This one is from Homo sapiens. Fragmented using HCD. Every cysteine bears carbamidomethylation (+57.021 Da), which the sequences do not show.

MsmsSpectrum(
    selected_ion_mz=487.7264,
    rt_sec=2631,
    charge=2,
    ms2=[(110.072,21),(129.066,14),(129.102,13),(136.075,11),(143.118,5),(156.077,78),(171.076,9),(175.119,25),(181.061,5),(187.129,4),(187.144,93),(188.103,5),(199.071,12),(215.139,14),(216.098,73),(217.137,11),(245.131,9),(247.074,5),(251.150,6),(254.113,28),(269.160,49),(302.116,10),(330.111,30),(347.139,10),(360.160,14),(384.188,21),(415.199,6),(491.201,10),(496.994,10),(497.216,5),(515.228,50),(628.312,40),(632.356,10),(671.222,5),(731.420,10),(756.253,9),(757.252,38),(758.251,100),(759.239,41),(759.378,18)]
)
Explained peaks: 156.08 (y1 +H), 269.16 (y2 +L), 384.19 (y3 +D), 515.23 (y4 +M), 628.31 (y5 +L), 216.10 (b2 +TN), 347.14 (b3 +M), 251.15 (y2-H2O), 497.22 (y4-H2O), 199.07 (b2-NH3), 330.11 (b3-NH3), 188.10 (a2), 217.14 (int ML-CO), 245.13 (int ML), 247.07 (int MD), 360.16 (int LMD), 491.20 (int MLMD), 110.07 (Imm-H)
Top hit: TNMLMDLH
Match confidence: 99%
Modified residues: none
Molecular formula: C40H67N11O13S2
Intensity explained: 48%
Backbone bonds with an ion: 6 of 7
From protein: GTPase-activating protein and VPS9 domain-containing protein 1 (GAPVD1, Q14C86)
Position in protein: 488-495
Residues whose order the peaks leave open: T1-N2